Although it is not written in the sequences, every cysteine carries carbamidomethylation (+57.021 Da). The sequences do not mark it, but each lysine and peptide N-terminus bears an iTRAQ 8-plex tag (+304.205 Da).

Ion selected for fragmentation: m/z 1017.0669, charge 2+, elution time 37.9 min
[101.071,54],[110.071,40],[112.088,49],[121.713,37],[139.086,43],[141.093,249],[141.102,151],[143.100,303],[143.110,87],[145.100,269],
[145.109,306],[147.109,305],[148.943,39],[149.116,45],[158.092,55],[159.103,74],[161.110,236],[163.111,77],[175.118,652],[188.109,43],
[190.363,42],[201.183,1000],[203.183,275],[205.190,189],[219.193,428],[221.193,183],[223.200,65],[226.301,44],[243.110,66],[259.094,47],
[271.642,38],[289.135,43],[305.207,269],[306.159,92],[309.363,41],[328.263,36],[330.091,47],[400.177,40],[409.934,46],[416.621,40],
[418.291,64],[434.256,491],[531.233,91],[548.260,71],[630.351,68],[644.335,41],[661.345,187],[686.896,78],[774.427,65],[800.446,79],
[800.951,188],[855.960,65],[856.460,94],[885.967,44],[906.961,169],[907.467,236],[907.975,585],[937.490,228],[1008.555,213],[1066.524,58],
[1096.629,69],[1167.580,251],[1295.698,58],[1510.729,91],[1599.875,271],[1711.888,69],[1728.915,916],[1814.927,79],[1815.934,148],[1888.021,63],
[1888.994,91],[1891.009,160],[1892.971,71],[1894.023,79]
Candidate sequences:
#1 EKTEYILNQMR: 0.99
PTMs: only the fixed ones; Molecular formula: C75[13C]14H149N23[15N]2O26S; Precursor error: -2.2 ppm; Bond coverage: 9 of 10; Protein match: PCI domain-containing protein (PCOR1329_LOCUS824, A0ABN9P8U8); Position in protein: 147-157; Residues the ladder does not order: N8-Q9
Annotated peaks: immonium Q (101.071), immonium R-NH3 (112.088), y1-NH3 (158.092), y1 (175.118), y2-NH3 (289.135), y2 (306.159), b1 (434.256), y4-NH3 (531.233), y4 (548.260), b5^2+ (630.351), y5 (661.345), b6^2+ (686.896), y6 (774.427), y10^2+ (800.446), y7 (937.490), prec-NH3^2+ (1008.555), y8 (1066.524), b4 (1096.629), y9 (1167.580), y10 (1599.875)

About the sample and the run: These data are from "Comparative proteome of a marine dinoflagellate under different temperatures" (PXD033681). The sample comes from Prorocentrum donghaiense. Conditions of this sample: material: cells; medium: K medium in filtered seawater (30 psu); itraq mix: 19, 22, 25 and 28 °C, two biological replicates each. The protease used was trypsin. Acquisition details: instrument Q Exactive, fragmentation HCD.